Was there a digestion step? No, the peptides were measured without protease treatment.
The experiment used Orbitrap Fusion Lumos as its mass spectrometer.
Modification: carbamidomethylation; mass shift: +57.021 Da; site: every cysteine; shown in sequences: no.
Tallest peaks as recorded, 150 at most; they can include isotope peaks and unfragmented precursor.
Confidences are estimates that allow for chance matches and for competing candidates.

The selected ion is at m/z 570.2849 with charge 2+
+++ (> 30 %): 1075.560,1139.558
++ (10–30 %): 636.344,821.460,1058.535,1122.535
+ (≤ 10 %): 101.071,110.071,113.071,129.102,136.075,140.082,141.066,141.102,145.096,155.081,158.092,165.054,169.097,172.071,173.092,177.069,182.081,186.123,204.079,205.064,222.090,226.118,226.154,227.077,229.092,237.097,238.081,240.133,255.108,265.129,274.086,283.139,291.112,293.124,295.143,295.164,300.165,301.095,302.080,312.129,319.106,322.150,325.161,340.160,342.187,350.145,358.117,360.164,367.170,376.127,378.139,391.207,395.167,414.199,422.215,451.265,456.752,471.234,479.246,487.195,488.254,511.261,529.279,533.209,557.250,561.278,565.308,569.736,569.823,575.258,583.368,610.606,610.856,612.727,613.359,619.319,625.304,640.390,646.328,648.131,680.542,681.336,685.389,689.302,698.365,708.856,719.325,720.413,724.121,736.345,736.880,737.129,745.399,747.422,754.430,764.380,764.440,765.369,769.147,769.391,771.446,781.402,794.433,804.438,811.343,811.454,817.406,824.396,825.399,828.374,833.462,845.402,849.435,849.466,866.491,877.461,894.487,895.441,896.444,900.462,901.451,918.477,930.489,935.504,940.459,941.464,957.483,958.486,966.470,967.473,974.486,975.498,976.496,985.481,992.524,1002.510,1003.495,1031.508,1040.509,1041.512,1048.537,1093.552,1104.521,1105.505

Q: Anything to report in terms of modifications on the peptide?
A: Yes - oxidation on M1.

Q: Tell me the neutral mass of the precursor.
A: 1138.555 Da = 2 × (m/z − 1.00728).

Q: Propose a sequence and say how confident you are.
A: M[+15.9949]GNGKANRLY (99%)

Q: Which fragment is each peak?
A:
imm(Y) 136.075
b2-CH4SO 141.066
a2 177.069
y1 182.081
b2 205.064
internal GNG 229.092
b3-CH4SO 255.108
a3 291.112
y2 295.164
internal NGK 300.165
b3-H2O 301.095
b3-NH3 302.080
b4-CH4SO 312.129
b3 319.106
internal ANR 342.187
b4-H2O 358.117
b4 376.127
b8-H2O++ 414.199
y3 451.265
b9-NH3++ 471.234
b5-NH3 487.195
y9-NH3++ 488.254
b6-CH4SO 511.261
b6-H2O 557.250
precursor-H2O++ 561.278
y4 565.308
b6 575.258
y5-NH3 619.319
b7-CH4SO 625.304
y5 636.344
b7 689.302
y6 764.440
b8-CH4SO 781.402
y7-NH3 804.438
a8 817.406
y7 821.460
b8-NH3 828.374
b8 845.402
b9-CH4SO 894.487
y8-NH3 918.477
a9 930.489
y8 935.504
b9-NH3 941.464
b9 958.486
y9-NH3 975.498
y9 992.524
precursor 1139.558

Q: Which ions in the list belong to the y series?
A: y1, y2, y3, y4, y5, y6, y7, y8 and y9.

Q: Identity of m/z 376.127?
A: The annotation at m/z 376.127 is b4, which stands for the first 4 residues (MGNG), charge 1+.

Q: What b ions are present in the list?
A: b2, b3, b4, b6, b7, b8 and b9.

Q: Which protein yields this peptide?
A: Stromal membrane-associated protein 2 (SMAP2, Q8WU79, Homo sapiens), residues 84 to 93.